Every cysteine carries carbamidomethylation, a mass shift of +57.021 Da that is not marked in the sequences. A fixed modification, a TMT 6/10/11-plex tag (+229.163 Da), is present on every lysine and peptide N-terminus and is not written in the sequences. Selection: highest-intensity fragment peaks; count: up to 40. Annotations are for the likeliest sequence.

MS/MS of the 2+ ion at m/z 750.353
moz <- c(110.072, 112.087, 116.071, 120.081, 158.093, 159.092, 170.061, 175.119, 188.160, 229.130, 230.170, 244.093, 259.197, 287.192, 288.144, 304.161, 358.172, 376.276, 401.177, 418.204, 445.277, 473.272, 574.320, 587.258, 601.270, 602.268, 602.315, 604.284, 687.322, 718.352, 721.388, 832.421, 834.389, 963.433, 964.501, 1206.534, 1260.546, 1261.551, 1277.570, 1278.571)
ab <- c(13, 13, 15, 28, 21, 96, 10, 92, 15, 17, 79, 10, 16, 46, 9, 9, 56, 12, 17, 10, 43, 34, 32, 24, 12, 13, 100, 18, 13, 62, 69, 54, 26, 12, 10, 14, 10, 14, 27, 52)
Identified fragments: b3 602.315 | Imm-W 159.092 | y1 175.119 | intact tag 230.170 | parent-CH4SO²⁺ 718.352 | b5-CH4SO 832.421 | b1 287.192 | a2 445.277 | b2 473.272 | a3 574.320 | Imm-F 120.081 | y6-CH4SO 834.389 | y4-NH3 587.258 | y1-NH3 158.093 | y4 604.284 | y3-NH3 401.177 | a1 259.197 | Imm-R-NH3 112.087 | y5-CH4SO 687.322 | y7-CH4SO 963.433 | int. NE 244.093 | y3 418.204 | y2 304.161
Putative peptide: GWEFM[Oxidation]WNER (high)
Modifications: oxidation on M5
Elemental formula: C66[13C]4H95N16[15N]O18S
Share of listed intensity explained: 70%
Backbone bonds with an ion: 7 of 8
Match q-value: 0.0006
Observed mass: 1498.691 Da
Order taken from the database: F4-M5

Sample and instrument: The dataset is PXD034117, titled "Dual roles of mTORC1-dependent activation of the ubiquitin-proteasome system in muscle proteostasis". The sample under study is from Mus musculus. The sample: material: skeletal muscle. Digestion: trypsin. Measurements were performed with Q Exactive HF as the instrument.